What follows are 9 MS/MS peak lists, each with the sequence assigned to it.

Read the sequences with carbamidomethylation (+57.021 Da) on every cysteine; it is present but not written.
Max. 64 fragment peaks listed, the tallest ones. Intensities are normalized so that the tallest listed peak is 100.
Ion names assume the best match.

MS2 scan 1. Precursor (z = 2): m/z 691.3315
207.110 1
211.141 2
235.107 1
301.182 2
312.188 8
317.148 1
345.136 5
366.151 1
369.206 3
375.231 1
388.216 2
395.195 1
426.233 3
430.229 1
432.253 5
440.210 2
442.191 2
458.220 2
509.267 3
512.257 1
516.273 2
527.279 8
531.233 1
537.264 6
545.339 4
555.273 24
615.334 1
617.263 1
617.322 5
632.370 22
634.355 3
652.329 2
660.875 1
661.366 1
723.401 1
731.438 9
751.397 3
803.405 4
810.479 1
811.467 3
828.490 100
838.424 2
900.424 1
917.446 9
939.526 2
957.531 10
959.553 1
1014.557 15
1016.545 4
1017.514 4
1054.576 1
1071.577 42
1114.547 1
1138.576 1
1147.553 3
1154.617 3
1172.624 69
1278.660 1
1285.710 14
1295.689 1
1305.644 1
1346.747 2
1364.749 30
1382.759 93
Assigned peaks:
* 917.446 = y8
* 617.322 = y6
* 803.405 = y7
* 1147.553 = y10
* 301.182 = y3
* 516.273 = y5
* 388.216 = y4
* 366.151 = b3
* 235.107 = b2
* 207.110 = a2
* 900.424 = y8-NH3
Best candidate: SFMVNWTQSPGK, 0.90
PTMs: none
Elemental formula: C62H92N16O18S
Stretches of unproven order: S1-F2, P10-K12

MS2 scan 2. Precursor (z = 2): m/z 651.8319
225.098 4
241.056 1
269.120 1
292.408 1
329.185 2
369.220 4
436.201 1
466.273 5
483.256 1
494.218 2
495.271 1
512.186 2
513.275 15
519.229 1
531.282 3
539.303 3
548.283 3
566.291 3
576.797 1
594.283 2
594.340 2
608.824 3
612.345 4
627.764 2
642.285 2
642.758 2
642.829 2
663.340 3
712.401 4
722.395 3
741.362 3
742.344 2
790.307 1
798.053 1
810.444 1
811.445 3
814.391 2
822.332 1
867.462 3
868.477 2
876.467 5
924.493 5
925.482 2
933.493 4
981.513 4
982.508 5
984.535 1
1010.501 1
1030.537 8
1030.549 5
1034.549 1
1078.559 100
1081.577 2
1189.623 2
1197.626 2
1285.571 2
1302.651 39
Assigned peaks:
* 1078.559 = y12
* 1302.651 = prec
* 513.275 = y5
* 924.493 = y10
* 982.508 = y11 isotope
* 981.513 = y11
* 225.098 = b2
* 612.345 = y6
* 867.462 = y9
* 531.282 = y12-NH3++
* 594.340 = y6-H2O
* 1197.626 = y13-H2O
* 642.829 = prec-H2O++
* 810.444 = y8
* 495.271 = y5-H2O
* 436.201 = b5
Best candidate: SHPGGGPTVPSPGR, 0.99
PTMs: none
Elemental formula: C55H87N19O18
Stretches of unproven order: S1-H2, P7-T8, P10-R14

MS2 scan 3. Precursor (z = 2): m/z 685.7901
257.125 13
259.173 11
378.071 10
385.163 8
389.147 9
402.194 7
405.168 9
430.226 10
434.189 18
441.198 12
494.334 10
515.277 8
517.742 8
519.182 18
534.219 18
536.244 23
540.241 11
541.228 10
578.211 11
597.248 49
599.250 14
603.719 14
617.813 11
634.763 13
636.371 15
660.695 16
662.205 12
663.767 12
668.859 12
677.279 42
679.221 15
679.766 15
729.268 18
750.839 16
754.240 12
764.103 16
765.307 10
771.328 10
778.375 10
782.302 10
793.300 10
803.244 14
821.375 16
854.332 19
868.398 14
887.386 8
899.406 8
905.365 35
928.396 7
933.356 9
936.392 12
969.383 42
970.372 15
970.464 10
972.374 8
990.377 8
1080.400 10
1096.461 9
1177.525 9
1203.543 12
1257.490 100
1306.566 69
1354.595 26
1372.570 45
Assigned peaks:
* 1257.490 = y10
* 969.383 = y8
* 677.279 = b5
* 905.365 = y8-CH4SO
* 854.332 = y7
* 887.386 = b7-H2O
Best candidate: LCKDCDIM[+15.9949]DGK, 0.90
PTMs: oxidation on M8
Elemental formula: C53H91N15O21S3
Stretches of unproven order: C2-K3, D6-K11

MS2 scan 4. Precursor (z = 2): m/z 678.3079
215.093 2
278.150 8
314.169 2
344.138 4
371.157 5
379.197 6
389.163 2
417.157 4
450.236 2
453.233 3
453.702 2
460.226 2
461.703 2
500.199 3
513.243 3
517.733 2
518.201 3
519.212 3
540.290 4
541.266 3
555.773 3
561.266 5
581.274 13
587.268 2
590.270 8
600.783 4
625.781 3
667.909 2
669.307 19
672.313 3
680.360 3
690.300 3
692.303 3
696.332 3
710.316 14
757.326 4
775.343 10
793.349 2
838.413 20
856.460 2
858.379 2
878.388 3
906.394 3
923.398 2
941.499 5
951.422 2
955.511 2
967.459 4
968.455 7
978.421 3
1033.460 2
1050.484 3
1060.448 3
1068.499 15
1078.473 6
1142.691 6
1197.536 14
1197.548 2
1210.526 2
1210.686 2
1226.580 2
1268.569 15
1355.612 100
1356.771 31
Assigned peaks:
* 1355.612 = prec
* 838.413 = y7
* 669.307 = prec-H2O++
* 1068.499 = y9
* 1268.569 = y11
* 710.316 = y6
* 581.274 = y5
* 775.343 = b7
* 590.270 = y10-H2O++
* 278.150 = y2
* 1078.473 = b10
* 379.197 = y3
* 371.157 = b4-H2O
* 757.326 = b7-H2O
* 967.459 = y8
* 1060.448 = b10-H2O
* 1050.484 = y9-H2O
* 500.199 = b5-H2O
* 692.303 = y6-H2O
* 906.394 = b8
* 518.201 = b5
* 878.388 = a8
* 625.781 = y11-H2O++
* 1197.548 = y10
* 450.236 = y4
* 389.163 = b4
* 453.702 = b8++
Best candidate: SAETEKEMATMK, 0.99
PTMs: none
Elemental formula: C54H94N14O22S2
Stretches of unproven order: M11-K12

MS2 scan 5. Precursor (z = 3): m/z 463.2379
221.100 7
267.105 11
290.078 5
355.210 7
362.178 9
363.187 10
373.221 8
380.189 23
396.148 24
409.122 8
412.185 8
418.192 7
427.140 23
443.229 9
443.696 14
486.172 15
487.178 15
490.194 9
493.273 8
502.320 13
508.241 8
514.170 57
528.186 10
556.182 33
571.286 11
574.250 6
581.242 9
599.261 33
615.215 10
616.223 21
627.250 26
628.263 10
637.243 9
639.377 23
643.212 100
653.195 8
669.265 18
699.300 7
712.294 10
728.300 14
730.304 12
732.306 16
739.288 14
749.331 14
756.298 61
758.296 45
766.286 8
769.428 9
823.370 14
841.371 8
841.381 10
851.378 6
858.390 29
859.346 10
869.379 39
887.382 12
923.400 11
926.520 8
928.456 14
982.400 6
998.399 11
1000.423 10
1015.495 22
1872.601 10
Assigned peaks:
* 869.379 = b7-NH3
* 639.377 = y5
* 1015.495 = y8
* 732.306 = b6-NH3
* 749.331 = b6
* 928.456 = y7
* 443.696 = b7++
* 502.320 = y4
* 998.399 = b8-NH3
* 443.229 = b4-NH3
* 508.241 = y8++
* 373.221 = b3
* 355.210 = b3-H2O
Best candidate: KMLSCEHELLK, 0.90
PTMs: only the fixed ones
Elemental formula: C59H102N16O18S2
Stretches of unproven order: K1-L3, C5-E6, E8-K11

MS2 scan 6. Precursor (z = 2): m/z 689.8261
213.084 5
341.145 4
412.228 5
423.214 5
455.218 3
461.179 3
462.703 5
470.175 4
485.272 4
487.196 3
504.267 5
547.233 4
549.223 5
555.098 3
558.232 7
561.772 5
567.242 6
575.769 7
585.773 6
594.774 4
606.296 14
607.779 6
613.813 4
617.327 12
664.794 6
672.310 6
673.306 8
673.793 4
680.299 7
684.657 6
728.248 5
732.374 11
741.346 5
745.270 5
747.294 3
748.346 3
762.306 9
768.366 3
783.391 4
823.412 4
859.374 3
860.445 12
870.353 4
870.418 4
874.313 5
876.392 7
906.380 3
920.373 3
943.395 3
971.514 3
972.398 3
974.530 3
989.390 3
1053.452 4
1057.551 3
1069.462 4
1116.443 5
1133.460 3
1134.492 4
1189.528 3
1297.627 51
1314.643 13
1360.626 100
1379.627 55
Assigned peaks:
* 732.374 = y6
* 762.306 = b6
* 558.232 = b9-H2O++
* 607.779 = b10-H2O++
* 567.242 = b9++
* 1116.443 = b9-NH3
* 504.267 = y4
* 745.270 = b6-NH3
* 341.145 = b3-CH4SO
* 1133.460 = b9
* 974.530 = y8
* 1057.551 = y9-CH4SO
Best candidate: QEM[+15.9949]NKDLEEVK, 0.90
PTMs: oxidation on M3
Elemental formula: C56H95N15O23S
Stretches of unproven order: Q1-M3, N4-K5, V10-K11

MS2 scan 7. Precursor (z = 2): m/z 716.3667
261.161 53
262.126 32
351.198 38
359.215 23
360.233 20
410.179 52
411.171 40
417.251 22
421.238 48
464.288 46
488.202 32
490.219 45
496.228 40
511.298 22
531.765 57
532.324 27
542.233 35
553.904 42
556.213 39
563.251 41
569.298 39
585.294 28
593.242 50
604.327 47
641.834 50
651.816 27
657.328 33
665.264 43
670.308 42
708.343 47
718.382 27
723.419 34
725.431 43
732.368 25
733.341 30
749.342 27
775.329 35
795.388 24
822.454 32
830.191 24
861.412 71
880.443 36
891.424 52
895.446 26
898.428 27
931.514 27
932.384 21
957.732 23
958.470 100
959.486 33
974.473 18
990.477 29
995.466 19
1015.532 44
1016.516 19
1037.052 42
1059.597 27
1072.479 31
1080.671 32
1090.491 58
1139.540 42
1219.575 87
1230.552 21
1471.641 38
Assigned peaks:
* 958.470 = y7
* 1219.575 = y9
* 861.412 = y6
* 732.368 = y5
* 417.251 = y3
* 360.233 = b3
Best candidate: IVFNPEEWIER, 0.90
PTMs: none
Elemental formula: C67H98N16O19
Stretches of unproven order: I1-V2, E7-W8, I9-R11

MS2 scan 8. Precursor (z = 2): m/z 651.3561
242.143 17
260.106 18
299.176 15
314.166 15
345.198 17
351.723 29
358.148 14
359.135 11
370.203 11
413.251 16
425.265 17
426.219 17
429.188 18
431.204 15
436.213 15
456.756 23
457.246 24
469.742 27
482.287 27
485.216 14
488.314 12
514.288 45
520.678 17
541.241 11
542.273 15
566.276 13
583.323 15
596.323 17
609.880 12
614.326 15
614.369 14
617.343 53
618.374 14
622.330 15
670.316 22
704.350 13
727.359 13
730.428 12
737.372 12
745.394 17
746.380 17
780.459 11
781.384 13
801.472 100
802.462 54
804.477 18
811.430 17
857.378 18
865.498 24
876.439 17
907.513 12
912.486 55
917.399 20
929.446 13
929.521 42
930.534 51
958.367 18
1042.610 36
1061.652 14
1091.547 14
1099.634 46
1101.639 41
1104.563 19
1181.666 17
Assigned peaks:
* 801.472 = y7
* 912.486 = y8-NH3
* 617.343 = y5
* 1099.634 = y10
* 929.521 = y8
* 1042.610 = y9
* 456.756 = y8-NH3++
* 260.106 = b3
* 929.446 = b9
* 488.314 = y4
* 730.428 = y6
Best candidate: MAGLQALEDIIK, 0.99
PTMs: none
Elemental formula: C57H100N14O18S
Stretches of unproven order: M1-A2, I10-K12

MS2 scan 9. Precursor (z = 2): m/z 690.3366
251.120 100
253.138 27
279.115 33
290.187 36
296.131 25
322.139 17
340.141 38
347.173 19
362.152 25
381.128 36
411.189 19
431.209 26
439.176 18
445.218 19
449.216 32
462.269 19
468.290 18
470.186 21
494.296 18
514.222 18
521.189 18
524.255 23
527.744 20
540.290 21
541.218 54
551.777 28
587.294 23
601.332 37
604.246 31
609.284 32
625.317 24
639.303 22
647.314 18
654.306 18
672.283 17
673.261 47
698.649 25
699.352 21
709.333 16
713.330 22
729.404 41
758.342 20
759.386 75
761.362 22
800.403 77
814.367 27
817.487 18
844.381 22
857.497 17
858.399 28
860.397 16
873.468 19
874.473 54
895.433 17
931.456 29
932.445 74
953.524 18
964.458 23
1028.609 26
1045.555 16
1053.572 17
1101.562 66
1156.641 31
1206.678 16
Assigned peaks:
* 251.120 = a2
* 800.403 = y7
* 1101.562 = y10
* 340.141 = internal HAM
* 279.115 = b2
* 449.216 = b4
* 931.456 = y8
* 431.209 = b4-H2O
* 296.131 = internal SHA
* 462.269 = y4
Best candidate: MFGLMNSHAMLK, 0.90
PTMs: none
Elemental formula: C60H98N16O15S3
Stretches of unproven order: M1-F2, G3-L4, N6-H8, A9-K12

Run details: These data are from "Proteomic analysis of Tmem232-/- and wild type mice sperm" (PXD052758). Sample origin: Mus musculus. The protease here was trypsin. Instrument = timsTOF Pro. Multiply charged fragments may be listed at their singly charged m/z, since the data were charge-deconvoluted.